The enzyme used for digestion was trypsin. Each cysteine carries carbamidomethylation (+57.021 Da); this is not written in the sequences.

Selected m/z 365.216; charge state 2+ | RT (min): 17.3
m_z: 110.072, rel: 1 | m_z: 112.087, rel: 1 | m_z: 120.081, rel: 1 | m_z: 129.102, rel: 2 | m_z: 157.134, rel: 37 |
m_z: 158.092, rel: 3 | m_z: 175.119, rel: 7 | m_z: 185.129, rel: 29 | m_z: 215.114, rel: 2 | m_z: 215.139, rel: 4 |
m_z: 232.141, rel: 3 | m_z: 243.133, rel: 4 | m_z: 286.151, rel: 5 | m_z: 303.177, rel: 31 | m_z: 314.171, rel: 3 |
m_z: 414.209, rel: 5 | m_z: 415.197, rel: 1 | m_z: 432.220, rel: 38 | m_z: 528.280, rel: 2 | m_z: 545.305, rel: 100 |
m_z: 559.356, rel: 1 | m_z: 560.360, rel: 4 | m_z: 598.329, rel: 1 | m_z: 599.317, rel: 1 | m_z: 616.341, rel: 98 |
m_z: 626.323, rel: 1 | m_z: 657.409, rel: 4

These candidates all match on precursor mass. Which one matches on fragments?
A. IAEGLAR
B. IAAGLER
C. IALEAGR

Selected: C, IALEAGR. b and y ions matched to peaks: 5 for A, 4 for B and 7 for C.

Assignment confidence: 99%
Assigned peaks:
112.087  Imm-R-17
157.134  a2
158.092  y1-17
175.119  y1
185.129  b2
215.114  y2-17
215.139  internal LE-28
232.141  y2
243.133  internal LE
286.151  y3-17
303.177  y3
314.171  internal ALE
414.209  y4-18
415.197  y4-17
432.220  y4
528.280  y5-17
545.305  y5
598.329  y6-18
599.317  y6-17
616.341  y6